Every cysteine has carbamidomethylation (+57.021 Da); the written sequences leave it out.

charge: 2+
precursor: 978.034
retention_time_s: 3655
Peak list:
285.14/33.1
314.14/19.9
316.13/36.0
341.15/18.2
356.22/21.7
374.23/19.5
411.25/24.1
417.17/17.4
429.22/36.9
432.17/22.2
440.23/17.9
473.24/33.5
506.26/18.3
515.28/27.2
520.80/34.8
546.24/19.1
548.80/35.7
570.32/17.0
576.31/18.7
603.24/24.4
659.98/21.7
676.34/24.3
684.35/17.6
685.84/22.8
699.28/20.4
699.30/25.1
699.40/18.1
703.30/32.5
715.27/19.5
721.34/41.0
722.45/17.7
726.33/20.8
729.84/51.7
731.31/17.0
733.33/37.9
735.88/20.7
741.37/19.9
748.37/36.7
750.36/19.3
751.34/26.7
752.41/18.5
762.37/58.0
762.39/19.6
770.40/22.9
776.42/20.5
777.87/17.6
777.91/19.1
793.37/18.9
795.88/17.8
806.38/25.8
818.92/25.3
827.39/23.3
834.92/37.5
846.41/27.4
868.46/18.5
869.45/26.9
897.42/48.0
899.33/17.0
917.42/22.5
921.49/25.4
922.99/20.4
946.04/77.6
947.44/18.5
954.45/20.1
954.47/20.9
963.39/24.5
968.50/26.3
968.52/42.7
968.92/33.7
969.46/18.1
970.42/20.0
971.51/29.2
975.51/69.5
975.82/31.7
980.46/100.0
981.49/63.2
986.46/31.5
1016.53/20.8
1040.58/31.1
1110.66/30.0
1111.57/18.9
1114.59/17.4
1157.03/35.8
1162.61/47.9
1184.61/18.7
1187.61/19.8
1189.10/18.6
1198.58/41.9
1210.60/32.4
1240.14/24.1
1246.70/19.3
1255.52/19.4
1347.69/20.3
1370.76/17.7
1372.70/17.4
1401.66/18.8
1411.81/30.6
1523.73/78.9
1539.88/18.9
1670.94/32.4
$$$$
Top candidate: HFM(ox)LSTLPTLVILGPDGK (prob. 90%)
Modified residues: oxidation on M3
Formula: C90H147N21O25S
Monoisotopic mass: 1954.0598 Da
Intensity explained: 11%
Measured neutral mass: 1954.053 Da
Annotated peaks:
b2: 285.14
b3: 432.17
y5: 473.24
y7: 699.40
b6: 733.33
b7: 846.41
precursor-CH4SO++: 946.04
b14: 1539.88
y16: 1670.94

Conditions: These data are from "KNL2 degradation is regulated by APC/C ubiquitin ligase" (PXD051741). The sample originates from Arabidopsis thaliana. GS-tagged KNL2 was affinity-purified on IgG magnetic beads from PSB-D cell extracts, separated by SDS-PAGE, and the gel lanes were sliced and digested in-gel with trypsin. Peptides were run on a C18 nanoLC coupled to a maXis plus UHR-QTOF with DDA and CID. Conditions of this sample: extract: IgG bead affinity purification, in-gel tryptic digest. Cleaved with trypsin. The peptides were measured on maXis.